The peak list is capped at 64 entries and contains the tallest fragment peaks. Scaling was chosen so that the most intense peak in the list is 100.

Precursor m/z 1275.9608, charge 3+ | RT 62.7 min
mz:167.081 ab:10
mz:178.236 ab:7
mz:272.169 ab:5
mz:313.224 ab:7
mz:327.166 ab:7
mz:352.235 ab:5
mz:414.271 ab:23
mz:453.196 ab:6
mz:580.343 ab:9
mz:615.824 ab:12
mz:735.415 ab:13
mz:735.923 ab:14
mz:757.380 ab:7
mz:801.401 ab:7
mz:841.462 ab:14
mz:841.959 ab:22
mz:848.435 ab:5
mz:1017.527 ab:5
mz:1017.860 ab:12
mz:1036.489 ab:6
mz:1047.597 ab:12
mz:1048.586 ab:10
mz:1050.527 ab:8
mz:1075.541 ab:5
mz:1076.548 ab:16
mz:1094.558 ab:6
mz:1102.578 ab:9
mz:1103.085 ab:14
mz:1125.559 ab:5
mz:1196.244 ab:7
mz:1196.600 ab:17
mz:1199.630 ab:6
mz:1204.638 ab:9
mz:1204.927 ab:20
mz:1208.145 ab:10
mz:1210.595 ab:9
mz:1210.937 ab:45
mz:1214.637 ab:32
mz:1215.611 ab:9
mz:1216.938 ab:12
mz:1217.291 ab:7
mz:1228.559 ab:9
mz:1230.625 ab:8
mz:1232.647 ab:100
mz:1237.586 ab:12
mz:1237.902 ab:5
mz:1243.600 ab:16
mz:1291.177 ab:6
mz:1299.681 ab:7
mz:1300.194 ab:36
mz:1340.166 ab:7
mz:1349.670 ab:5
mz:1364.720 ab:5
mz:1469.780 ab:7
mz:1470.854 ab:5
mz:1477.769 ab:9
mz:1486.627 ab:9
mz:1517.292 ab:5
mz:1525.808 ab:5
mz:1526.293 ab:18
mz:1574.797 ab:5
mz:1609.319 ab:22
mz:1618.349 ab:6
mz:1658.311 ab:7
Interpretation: IAKTPS(ph)PPEEPSPLPS(ph)PTASPN(deam)HTLAPASPAPVRPR [90%]
Modified residues: phosphorylation on S6, phosphorylation on S16 and deamidation on N22 | Molecular formula: C163H263N45O57P2 | Calculated monoisotopic mass: 3824.8540 Da | Error: +1.7 ppm | Cleavages seen: 7 of 35 | Measured neutral mass: 3824.861 Da | Residues the ladder does not order: I1-K3, P5-S6, P7-S20, P21-N22, H23-A26, P27-R34, P35-R36
Peak labels:
mz:167.081 ab:10 [?]
mz:178.236 ab:7 [?]
mz:272.169 ab:5 [y2+]
mz:313.224 ab:7 [b3+]
mz:327.166 ab:7 [?]
mz:352.235 ab:5 [?]
mz:414.271 ab:23 [b4+]
mz:453.196 ab:6 [?]
mz:580.343 ab:9 [b6-H3PO4+]
mz:615.824 ab:12 [?]
mz:735.415 ab:13 [y14++]
mz:735.923 ab:14 [y14++ isotope]
mz:757.380 ab:7 [?]
mz:801.401 ab:7 [?]
mz:841.462 ab:14 [y16++]
mz:841.959 ab:22 [y16++ isotope]
mz:848.435 ab:5 [?]
mz:1017.527 ab:5 [?]
mz:1017.860 ab:12 [?]
mz:1036.489 ab:6 [?]
mz:1047.597 ab:12 [y10+]
mz:1048.586 ab:10 [?]
mz:1050.527 ab:8 [?]
mz:1075.541 ab:5 [?]
mz:1076.548 ab:16 [?]
mz:1094.558 ab:6 [?]
mz:1102.578 ab:9 [y22-H3PO4++]
mz:1103.085 ab:14 [y22-H3PO4++ isotope]
mz:1125.559 ab:5 [?]
mz:1196.244 ab:7 [?]
mz:1196.600 ab:17 [?]
mz:1199.630 ab:6 [?]
mz:1204.638 ab:9 [?]
mz:1204.927 ab:20 [?]
mz:1208.145 ab:10 [?]
mz:1210.595 ab:9 [?]
mz:1210.937 ab:45 [?]
mz:1214.637 ab:32 [?]
mz:1215.611 ab:9 [?]
mz:1216.938 ab:12 [?]
mz:1217.291 ab:7 [?]
mz:1228.559 ab:9 [?]
mz:1230.625 ab:8 [?]
mz:1232.647 ab:100 [?]
mz:1237.586 ab:12 [?]
mz:1237.902 ab:5 [?]
mz:1243.600 ab:16 [?]
mz:1291.177 ab:6 [?]
mz:1299.681 ab:7 [y26-H3PO4++]
mz:1300.194 ab:36 [?]
mz:1340.166 ab:7 [y26-NH3++]
mz:1349.670 ab:5 [?]
mz:1364.720 ab:5 [?]
mz:1469.780 ab:7 [?]
mz:1470.854 ab:5 [?]
mz:1477.769 ab:9 [?]
mz:1486.627 ab:9 [?]
mz:1517.292 ab:5 [?]
mz:1525.808 ab:5 [y30-H3PO4++]
mz:1526.293 ab:18 [?]
mz:1574.797 ab:5 [y30++]
mz:1609.319 ab:22 [y31-H3PO4++]
mz:1618.349 ab:6 [?]
mz:1658.311 ab:7 [?]

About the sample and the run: Sample origin: Mus musculus. Cortex homogenized in ammonium bicarbonate with inhibitors, acetone precipitated, reduced/alkylated (iodoethanol), barocycler trypsin digestion, C18 desalting, PolyMAC phosphopeptide enrichment; nanoLC C18 160-min gradient, Orbitrap Fusion Lumos DDA HCD. Conditions of this sample: strain: C57; material: sensorimotor cortex homogenate; treatment: alpha-synuclein preformed fibrils; time: 3 months post-injection; extract: phosphopeptide enrichment (PolyMAC). Protease: trypsin. MS instrument: Orbitrap Fusion Lumos | fragmentation: HCD.